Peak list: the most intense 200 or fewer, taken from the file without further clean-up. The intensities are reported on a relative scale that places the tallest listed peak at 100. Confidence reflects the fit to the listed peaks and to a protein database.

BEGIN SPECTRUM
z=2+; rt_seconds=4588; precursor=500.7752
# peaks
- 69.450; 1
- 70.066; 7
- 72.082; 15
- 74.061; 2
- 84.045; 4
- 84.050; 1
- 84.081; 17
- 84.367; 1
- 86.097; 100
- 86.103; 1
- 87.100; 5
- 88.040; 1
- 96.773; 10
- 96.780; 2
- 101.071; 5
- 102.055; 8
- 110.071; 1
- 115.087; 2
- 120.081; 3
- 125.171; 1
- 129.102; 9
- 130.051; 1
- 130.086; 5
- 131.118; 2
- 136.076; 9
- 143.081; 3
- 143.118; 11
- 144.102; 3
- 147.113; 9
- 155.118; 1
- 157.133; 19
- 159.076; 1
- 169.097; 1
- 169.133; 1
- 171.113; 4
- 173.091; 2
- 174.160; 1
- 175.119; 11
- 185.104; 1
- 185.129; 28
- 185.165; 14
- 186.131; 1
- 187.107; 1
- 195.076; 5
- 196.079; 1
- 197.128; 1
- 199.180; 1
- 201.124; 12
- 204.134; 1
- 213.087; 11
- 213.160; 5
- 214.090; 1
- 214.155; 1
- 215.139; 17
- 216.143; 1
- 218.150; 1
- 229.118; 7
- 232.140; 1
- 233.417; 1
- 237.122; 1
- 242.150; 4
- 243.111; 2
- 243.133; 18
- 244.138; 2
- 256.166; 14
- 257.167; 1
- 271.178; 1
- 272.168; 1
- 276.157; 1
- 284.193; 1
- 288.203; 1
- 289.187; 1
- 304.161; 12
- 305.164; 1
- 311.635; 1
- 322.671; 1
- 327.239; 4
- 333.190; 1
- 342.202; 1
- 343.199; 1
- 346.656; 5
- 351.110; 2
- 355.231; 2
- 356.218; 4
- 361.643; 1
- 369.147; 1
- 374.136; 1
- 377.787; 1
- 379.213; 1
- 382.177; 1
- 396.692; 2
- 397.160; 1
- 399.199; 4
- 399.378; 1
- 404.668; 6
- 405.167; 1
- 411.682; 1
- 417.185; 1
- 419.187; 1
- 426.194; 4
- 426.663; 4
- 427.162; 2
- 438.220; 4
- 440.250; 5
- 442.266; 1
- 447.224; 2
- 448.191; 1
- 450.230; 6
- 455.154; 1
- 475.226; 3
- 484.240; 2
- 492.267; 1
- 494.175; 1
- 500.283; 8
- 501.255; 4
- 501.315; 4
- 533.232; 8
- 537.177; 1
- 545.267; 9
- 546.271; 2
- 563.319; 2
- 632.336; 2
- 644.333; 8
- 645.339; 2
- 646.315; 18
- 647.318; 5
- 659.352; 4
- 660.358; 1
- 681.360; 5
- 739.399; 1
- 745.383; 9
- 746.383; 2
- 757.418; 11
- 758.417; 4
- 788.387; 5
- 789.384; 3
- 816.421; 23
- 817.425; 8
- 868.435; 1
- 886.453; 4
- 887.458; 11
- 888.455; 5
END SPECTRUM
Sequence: IAAVLNDER
Reliability: very strong, 99%
Alternative assignments: -
Mods: none
Monoisotopic mass: 999.5349 Da
Precursor mass error: +0.9 ppm
Peak annotations: imm. V = 72.082, imm. E-H2O = 84.045, imm. L/I = 86.097, imm. L/I iso1 = 87.100, imm. D = 88.040, imm. E = 102.055, int AA-CO = 115.087, int AA = 143.081, int AV-CO = 143.118, a2+ = 157.133, int AV = 171.113, y1+ = 175.119, b2+ = 185.129, int VL-CO = 185.165, b2+ iso1 = 186.131, int VL = 213.160, int AAV = 242.150, b3+ = 256.166, b3+ iso1 = 257.167, int AVL = 284.193, y2+ = 304.161, y2+ iso1 = 305.164, a4+ = 327.239, b4+ = 355.231, y3+ = 419.187, prec-NH3++ = 492.267, y4+ = 533.232, y5+ = 646.315, y5+ iso1 = 647.318, y6+ = 745.383, y6+ iso1 = 746.383, y7+ = 816.421, y7+ iso1 = 817.425, y8+ = 887.458, y8+ iso1 = 888.455

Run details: Protease for the digest: trypsin. The spectra come from Q Exactive, and fragmentation was by HCD.